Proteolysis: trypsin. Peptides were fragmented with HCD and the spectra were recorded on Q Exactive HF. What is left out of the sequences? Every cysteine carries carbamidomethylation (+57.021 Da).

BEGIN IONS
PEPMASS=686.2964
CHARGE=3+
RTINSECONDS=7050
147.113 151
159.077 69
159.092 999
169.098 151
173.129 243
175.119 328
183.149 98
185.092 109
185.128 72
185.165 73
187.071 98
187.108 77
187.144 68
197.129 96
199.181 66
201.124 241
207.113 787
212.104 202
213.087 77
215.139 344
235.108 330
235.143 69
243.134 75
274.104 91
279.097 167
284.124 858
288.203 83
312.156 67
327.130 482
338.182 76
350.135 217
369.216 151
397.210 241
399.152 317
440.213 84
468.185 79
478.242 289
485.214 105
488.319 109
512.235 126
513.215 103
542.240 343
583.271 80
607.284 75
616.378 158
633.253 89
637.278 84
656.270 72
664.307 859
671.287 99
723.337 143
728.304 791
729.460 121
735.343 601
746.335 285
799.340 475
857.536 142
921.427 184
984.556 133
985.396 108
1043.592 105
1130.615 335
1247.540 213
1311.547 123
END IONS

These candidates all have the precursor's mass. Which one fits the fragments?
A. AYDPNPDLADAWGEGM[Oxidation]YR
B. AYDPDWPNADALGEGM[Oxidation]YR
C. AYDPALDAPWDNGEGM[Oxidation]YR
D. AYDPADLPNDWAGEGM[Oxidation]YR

Best fit: D
Matched b and y ions: 8 for A, 8 for B, 11 for C and 13 for D.

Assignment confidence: 99%
Fragment assignments:
immonium W: 159.092
y1: 175.119
a2: 207.113
b2: 235.108
internal DPA: 284.124
internal PND: 327.130
y2: 338.182
b3: 350.135
internal PADL: 397.210
internal DPAD: 399.152
internal DLPN: 440.213
y4-CH4SO: 478.242
y3: 485.214
y4: 542.240
y5-CH4SO: 607.284
b6: 633.253
y11 2+: 656.270
y6-CH4SO: 664.307
y5: 671.287
y6: 728.304
y7-CH4SO: 735.343
b7: 746.335
y7: 799.340
y8-CH4SO: 921.427
y11-CH4SO: 1247.540
y11: 1311.547
Probably co-isolated: EISGEQLQSILR (2+), giving b2 243.134, y2 288.203, y4 488.319, y5 616.378, y6 729.460, y10 1130.615